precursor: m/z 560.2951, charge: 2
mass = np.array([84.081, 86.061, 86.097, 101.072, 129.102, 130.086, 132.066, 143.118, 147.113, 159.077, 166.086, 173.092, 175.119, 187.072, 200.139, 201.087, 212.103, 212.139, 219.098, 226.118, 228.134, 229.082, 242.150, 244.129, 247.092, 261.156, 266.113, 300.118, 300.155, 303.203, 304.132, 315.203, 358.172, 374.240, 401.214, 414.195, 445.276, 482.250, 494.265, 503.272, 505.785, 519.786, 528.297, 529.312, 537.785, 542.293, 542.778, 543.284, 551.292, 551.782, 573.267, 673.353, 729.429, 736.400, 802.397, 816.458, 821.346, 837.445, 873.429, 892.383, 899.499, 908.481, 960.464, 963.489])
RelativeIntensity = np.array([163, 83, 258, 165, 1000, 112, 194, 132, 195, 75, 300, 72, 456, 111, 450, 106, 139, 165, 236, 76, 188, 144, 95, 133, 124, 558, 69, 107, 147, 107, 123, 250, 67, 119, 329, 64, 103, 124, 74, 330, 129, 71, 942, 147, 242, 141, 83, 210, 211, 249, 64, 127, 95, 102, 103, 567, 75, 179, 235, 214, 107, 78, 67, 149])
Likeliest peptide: [Carbamidomethyl]-VM[Oxidation]SSLKPER
Confidence: fairly high
Could also be: none
Modifications: carbamidomethylation on the N-terminus and oxidation on M2 | Chemical formula: C46H82N14O16S | Monoisotopic mass: 1118.5754 Da | Mass error: +0.2 ppm | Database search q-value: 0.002 | Measured neutral mass: 1118.576 Da | Order taken from the database: S4-L5, P7-E8
Marked peaks: [(129.102, "a(1)"), (528.297, "prec-CH4SO++"), (816.458, "y(7)"), (175.119, "y(1)"), (401.214, "y(3)"), (86.097, "L/I immonium"), (551.782, "prec-NH3++"), (551.292, "prec-H2O++"), (84.081, "K-NH3 immonium"), (963.489, "y(8)"), (529.312, "y(4)"), (482.250, "y(8)++"), (304.132, "b(2)"), (899.499, "y(8)-CH4SO"), (729.429, "y(6)"), (573.267, "b(5)-H2O")]

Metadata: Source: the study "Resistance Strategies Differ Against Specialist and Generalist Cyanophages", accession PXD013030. Experimental condition: organism: Synechococcus; treatment: cyanophage infection. The protein sample was treated with trypsin for digestion. Tandem mass spectra were obtained on Q Exactive by means of HCD fragmentation.